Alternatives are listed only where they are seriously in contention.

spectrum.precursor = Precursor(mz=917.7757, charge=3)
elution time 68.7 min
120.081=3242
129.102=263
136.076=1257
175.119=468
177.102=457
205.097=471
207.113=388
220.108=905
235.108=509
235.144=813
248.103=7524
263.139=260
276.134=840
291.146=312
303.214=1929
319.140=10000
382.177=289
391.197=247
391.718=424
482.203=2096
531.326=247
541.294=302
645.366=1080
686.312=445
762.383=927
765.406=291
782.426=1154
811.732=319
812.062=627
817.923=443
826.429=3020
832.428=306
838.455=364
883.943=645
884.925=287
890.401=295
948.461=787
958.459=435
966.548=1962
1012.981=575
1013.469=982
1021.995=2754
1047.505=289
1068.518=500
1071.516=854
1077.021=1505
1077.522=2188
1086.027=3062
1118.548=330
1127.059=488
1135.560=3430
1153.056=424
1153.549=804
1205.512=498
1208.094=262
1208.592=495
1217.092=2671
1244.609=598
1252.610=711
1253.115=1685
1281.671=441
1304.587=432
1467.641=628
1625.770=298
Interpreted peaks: 303.214 = y2, 531.326 = y4, 645.366 = y5, 782.426 = y6, 391.718 = y6^2, 966.548 = y8, 541.294 = y9^2, 826.429 = y14^2, 883.943 = y15^2, 948.461 = y16^2, 1021.995 = y17^2, 1086.027 = y18^2, 1135.560 = y19^2, 1217.092 = y20^2, 811.732 = y20^3, 1252.610 = y21^2, 248.103 = b2, 319.140 = b3, 482.203 = b4, 129.102 = y1-H2O, 765.406 = y6-NH3, 817.923 = y14-NH3^2, 1077.021 = y18-H2O^2, 1077.522 = y18-NH3^2, 1208.094 = y20-H2O^2, 220.108 = a2, 291.146 = a3, 207.113 = int. AY-CO, 235.108 = int. AY, 235.144 = int. YV-CO, 263.139 = int. YV, 276.134 = int. QF, 382.177 = int. FAY, 391.197 = int. YVQ, 120.081 = F immonium, 136.076 = Y immonium, 812.062 = y20^3 M+1, 1208.592 = y20-H2O^2 M+1, 1253.115 = y21^2 M+1
Plausible peptides:
- [Carbamyl]-GFAYVQFEDVRDAEDALHNLDRK (high, 99%)
Formula: C120H179N35O40
Calculated mass: 2750.3049 Da
Precursor mass error: +0.2 ppm
Matched intensity: 83%
Bond coverage: 14 of 22
Organism: Homo sapiens
Precursor neutral mass: 2750.305 Da

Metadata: This one is from Homo sapiens. Recorded for this sample: clinical group: histologically normal; time: fetal; material: ovary; extract: basic reversed-phase peptide fractionation; method: basic reversed-phase fractionation, LTQ Orbitrap Elite; fraction: 12. The enzyme used for digestion was trypsin. Fragmented by HCD.